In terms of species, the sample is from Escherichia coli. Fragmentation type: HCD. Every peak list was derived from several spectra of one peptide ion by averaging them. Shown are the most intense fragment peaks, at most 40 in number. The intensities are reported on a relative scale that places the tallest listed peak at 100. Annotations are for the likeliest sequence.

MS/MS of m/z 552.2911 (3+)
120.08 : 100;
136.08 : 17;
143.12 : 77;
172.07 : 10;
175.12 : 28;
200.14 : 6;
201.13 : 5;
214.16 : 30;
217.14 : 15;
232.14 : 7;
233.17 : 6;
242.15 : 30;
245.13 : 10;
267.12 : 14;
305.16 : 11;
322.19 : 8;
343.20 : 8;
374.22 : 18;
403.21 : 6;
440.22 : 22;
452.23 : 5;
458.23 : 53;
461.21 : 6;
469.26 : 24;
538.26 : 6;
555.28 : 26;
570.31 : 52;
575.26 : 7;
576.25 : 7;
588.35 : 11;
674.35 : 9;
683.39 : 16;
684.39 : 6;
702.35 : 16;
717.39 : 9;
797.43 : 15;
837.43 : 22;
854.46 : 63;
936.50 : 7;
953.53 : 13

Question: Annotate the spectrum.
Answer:
m/z 175.12: y1
m/z 322.19: y2
m/z 469.26: y3
m/z 570.31: y4
m/z 683.39: y5
m/z 797.43: y6
m/z 854.46: y7
m/z 953.53: y8
m/z 242.15: b2
m/z 343.20: b3
m/z 458.23: b4
m/z 555.28: b5
m/z 702.35: b6
m/z 305.16: y2-NH3
m/z 452.23: y3-NH3
m/z 837.43: y7-NH3
m/z 936.50: y8-NH3
m/z 440.22: b4-H2O
m/z 143.12: a1
m/z 214.16: a2
m/z 674.35: a6
m/z 172.07: internal GN
m/z 217.14: internal PF-CO
m/z 245.13: internal PF
m/z 461.21: internal TDPF
m/z 120.08: Imm-F
m/z 684.39: y5 M+1

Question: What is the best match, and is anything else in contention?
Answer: [+57.0215]-IATDPFVGNLTFFR
ID confidence: 0.99

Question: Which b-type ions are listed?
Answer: b2, b3, b4, b5 and b6.

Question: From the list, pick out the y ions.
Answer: y1, y2, y3, y4, y5, y6, y7 and y8.

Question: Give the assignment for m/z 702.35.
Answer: The peak at m/z 702.35 comes from b6, that is, the first 6 residues (IATDPF), charge 1+.